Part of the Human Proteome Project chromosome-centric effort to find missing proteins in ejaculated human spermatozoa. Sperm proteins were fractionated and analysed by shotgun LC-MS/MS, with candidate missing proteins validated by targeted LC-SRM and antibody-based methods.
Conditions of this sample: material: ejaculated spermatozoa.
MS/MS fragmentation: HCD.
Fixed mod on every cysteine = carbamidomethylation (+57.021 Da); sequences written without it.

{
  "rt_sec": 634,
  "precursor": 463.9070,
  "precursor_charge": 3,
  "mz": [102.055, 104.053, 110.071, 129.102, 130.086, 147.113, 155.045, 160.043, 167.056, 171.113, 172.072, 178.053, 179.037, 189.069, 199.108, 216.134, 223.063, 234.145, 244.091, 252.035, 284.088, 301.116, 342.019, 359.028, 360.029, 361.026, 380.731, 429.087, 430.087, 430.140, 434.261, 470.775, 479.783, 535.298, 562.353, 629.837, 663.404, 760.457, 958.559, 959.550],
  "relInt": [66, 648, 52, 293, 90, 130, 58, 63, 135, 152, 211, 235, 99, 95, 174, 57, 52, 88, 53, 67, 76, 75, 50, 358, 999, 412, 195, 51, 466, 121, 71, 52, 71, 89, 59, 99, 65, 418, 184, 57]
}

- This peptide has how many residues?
  Length: 13 residues.

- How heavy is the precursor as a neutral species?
  The m/z less the proton mass (1.00728), all multiplied by 3, is 1388.699 Da.

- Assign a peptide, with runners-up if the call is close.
  MGNEPTPTKSLSK - very strong

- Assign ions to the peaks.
  y1 +K = 147.113, y2 +S = 234.145, y4 +SL = 434.261, y5 +K = 562.353, y6 +T = 663.404, y7 +P = 760.457, y7++ = 380.731, y9 +PT = 958.559, y9++ = 479.783, y12++ +GNE = 629.837, b2 +MG = 189.069, y1-H2O = 129.102, y1-NH3 = 130.086, y2-H2O = 216.134, y9-H2O++ = 470.775, y10-H2O++ = 535.298, internal GNE = 301.116, E immonium = 102.055, M immonium = 104.053